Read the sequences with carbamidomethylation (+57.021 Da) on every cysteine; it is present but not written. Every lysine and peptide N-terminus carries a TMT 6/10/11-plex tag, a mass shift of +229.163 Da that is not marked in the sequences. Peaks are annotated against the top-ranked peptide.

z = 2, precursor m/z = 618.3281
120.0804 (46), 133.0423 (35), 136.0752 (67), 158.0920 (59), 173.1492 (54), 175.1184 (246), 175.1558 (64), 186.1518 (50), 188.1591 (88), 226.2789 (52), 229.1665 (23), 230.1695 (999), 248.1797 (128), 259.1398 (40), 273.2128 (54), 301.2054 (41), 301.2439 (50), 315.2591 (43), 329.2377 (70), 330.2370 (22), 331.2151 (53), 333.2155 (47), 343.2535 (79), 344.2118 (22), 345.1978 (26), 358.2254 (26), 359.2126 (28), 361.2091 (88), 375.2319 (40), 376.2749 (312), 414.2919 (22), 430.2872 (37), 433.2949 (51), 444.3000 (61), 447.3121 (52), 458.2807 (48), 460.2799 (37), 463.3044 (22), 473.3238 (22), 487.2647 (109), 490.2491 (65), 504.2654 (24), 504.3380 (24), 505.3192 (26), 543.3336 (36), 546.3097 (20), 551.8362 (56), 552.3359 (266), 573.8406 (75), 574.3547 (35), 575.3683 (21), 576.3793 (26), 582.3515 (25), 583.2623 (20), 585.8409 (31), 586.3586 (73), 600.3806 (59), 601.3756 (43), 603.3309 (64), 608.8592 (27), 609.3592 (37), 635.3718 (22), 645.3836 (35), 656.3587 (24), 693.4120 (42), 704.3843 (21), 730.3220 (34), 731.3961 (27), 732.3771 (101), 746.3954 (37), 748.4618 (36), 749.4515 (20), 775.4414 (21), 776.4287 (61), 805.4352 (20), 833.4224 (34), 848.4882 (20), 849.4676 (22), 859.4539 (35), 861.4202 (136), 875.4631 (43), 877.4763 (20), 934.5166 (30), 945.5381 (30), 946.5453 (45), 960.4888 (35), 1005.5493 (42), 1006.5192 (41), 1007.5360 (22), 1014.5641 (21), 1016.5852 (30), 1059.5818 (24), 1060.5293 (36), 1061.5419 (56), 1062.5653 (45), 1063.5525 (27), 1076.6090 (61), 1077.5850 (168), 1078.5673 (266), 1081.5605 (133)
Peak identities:
- y1, 175.1184
- y3, 375.2319
- y6, 746.3954
- y7, 875.4631
- b1, 361.2091
- b2, 490.2491
- b3, 603.3309
- b4, 732.3771
- b5, 861.4202
- b6, 960.4888
- b7, 1061.5419
- y1-NH3, 158.0920
- y2-NH3, 259.1398
- a1, 333.2155
- a4, 704.3843
- a5, 833.4224
- cleaved tag, 230.1695
First choice: MELEEVTR
Match probability: 99%
Elemental formula: C49[13C]4H91N12[15N]O18S
Calculated mass: 1234.6430 Da
Mass error: -1.1 ppm
Bonds covered: 7 of 7
From protein: Sperm-associated antigen 1 (SPAG1, Q07617)
Protein's organism: Homo sapiens
Measured neutral mass: 1234.642 Da

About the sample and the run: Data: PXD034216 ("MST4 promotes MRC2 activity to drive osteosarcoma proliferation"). organism=Homo sapiens. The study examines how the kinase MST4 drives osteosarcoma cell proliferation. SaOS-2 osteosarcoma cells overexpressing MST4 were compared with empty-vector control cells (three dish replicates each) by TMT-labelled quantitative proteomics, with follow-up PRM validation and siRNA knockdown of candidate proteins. Experimental condition: strain: SaOS-2; material: osteosarcoma cells; tmt mix: MST4 overexpression and empty vector control, three replicates each. Protease: trypsin. Acquisition: HCD on Orbitrap Fusion.